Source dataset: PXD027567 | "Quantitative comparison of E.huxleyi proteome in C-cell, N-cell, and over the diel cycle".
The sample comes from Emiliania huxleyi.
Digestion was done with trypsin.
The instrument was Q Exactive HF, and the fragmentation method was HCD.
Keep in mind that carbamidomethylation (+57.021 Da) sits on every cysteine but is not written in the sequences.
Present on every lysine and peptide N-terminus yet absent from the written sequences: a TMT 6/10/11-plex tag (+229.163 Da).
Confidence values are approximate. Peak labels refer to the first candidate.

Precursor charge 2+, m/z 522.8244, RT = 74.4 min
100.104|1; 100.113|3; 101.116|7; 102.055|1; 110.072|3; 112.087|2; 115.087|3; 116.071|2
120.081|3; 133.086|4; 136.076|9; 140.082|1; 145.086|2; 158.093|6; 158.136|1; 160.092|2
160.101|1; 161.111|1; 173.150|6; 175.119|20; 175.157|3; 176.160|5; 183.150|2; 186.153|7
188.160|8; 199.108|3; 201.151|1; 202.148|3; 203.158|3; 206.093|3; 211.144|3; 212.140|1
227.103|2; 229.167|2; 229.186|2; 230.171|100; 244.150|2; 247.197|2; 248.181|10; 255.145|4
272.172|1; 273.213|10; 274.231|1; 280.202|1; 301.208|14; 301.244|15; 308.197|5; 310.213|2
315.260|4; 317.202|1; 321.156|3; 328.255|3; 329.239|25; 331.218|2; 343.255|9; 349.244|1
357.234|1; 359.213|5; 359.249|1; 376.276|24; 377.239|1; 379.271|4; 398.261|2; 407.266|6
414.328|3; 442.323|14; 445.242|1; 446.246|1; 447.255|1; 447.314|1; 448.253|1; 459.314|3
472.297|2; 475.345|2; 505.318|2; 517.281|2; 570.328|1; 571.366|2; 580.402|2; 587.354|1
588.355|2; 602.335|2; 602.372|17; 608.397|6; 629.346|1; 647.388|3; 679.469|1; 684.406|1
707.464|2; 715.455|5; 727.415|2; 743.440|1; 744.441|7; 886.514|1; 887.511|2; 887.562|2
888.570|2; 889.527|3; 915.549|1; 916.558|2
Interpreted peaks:
m/z 175.119: y_1
m/z 647.388: y_5
m/z 744.441: y_6
m/z 301.208: b_1
m/z 398.261: b_2
m/z 608.397: b_4
m/z 707.464: b_5
m/z 158.093: y_1-NH3
m/z 321.156: y_2-NH3
m/z 727.415: y_6-NH3
m/z 273.213: a_1
m/z 580.402: a_4
m/z 679.469: a_5
m/z 112.087: immonium R-NH3
m/z 136.076: immonium Y
m/z 230.171: tag ion
Peptide call: APPLVYR - 98%
PTMs: only the fixed ones
Chemical formula: C47[13C]4H82N11[15N]O11
Calculated mass: 1043.6331 Da
Error: +1.1 ppm
Cleavages seen: 5 of 6